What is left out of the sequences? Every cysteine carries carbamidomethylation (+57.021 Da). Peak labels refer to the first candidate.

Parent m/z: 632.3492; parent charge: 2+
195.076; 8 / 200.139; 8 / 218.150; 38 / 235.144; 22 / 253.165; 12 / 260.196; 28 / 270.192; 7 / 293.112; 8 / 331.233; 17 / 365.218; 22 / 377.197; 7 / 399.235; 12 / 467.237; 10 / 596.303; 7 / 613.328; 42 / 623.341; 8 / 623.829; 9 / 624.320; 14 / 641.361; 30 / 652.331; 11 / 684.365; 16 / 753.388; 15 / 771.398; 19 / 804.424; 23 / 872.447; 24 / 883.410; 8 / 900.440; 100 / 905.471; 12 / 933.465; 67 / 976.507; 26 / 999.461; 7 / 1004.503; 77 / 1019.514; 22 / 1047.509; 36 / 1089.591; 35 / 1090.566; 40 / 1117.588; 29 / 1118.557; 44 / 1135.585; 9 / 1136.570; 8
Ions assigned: 253.165 (b2-17), 260.196 (y2), 270.192 (b2), 331.233 (y3), 399.235 (b3), 467.237 (b7^2+), 623.341 (y5), 641.361 (b5), 804.424 (b6), 905.471 (a7), 933.465 (b7), 976.507 (a8), 1004.503 (b8), 1089.591 (a9), 1117.588 (b9)
Suggested sequence: LRELEYEALK, probability 99%
Mods: none | Elemental formula: C57H94N14O18 | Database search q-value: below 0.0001 | From protein: CBS domain protein (SPOA0034, Q5LLL6) | Position in protein: 158-167 | Measured neutral mass: 1262.684 Da
Likely also present: RLEVDASEFAK, charge 2, m/z 632.83; its peaks: 218.150 (y2), 365.218 (y3), 613.328 (b5), 652.331 (y6), 684.365 (b6), 771.398 (b7), 900.440 (b8), 1047.509 (b9)

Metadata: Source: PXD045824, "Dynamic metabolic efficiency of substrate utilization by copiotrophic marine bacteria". Organisms in this study: Alteromonas macleodii and Ruegeria pomeroyi DSS-3. The sample: strain: DSS-3; material: cells; medium: acetate. Cleavage enzyme: trypsin. Spectrometer: Orbitrap Fusion.